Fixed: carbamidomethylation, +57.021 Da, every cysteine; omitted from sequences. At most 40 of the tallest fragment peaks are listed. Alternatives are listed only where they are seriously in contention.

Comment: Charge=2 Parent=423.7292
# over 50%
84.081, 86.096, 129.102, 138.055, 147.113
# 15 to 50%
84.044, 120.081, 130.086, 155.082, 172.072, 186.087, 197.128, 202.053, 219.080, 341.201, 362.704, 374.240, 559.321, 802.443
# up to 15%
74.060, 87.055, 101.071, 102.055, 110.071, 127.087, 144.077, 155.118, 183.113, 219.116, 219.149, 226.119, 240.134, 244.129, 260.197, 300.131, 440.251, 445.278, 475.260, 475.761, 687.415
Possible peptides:
- KN[Deamidated]IDDIK, fairly high
Calculated mass: 845.4494 Da
Precursor error: -6.6 ppm
Cleavages seen: 3 of 6
Measured neutral mass: 845.444 Da
Ion assignments:
- y(1), 147.113
- y(2), 260.197
- b(2), 244.129
- y(1)-H2O, 129.102
- y(1)-NH3, 130.086
- b(2)-H2O, 226.119
- imm K-NH3, 84.081
- imm L/I, 86.096

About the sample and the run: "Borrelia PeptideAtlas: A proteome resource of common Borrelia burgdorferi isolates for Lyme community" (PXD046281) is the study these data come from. The biological source of the sample is Borreliella burgdorferi. Sample details: run type: fraction series; strain: B31-5A4; extract: total proteome, high pH reversed-phase fractionation; fraction: fraction 7.